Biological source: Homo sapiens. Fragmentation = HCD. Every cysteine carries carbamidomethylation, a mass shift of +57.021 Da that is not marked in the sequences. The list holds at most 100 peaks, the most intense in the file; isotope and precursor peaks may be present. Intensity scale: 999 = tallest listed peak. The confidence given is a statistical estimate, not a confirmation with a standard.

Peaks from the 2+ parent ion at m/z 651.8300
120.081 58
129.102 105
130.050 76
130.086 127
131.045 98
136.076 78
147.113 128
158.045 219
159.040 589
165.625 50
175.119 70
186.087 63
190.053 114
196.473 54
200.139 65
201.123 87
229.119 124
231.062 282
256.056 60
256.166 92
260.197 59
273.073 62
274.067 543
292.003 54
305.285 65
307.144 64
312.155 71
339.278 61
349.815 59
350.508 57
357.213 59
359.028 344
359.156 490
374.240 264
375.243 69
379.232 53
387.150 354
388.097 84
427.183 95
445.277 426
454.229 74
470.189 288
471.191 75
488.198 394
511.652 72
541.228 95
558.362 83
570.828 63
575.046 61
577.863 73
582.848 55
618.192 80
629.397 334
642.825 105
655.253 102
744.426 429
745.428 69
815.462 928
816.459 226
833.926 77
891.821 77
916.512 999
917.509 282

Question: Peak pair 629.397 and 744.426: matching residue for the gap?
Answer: The interval measures 115.029 and matches aspartate (D), residue mass 115.027.

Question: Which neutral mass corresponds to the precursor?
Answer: The calculation (m/z − 1.00728) × 2 returns 1301.645 Da.

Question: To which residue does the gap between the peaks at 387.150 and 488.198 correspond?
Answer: Observed difference: 101.048. Matching residue: threonine (T). Residue mass: 101.048.

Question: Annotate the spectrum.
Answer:
- y1 +K, 147.113
- y2 +L, 260.197
- y3 +N, 374.240
- y4 +A, 445.277
- y5 +L, 558.362
- y6 +A, 629.397
- y7 +D, 744.426
- y8 +A, 815.462
- y9 +T, 916.512
- b1 +(+43.01)-D, 159.040
- b2 +D, 274.067
- b3 +L, 387.150
- b4 +T, 488.198
- y1-H2O, 129.102
- y1-NH3, 130.086
- y3-NH3, 357.213
- b2-H2O, 256.056
- b4-H2O, 470.189
- b5-H2O, 541.228
- a1, 131.045
- a3, 359.156
- precursor-H2O++, 642.825
- internal AN, 186.087
- internal DL-CO, 201.123
- internal DL, 229.119
- internal ALA, 256.166
- y3 iso1, 375.243
- b4-H2O iso1, 471.191
- y7 iso1, 745.428
- y8 iso1, 816.459
- y9 iso1, 917.509

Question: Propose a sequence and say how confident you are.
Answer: (+43.01)-DDLTADALANLK
Confidence: 0.99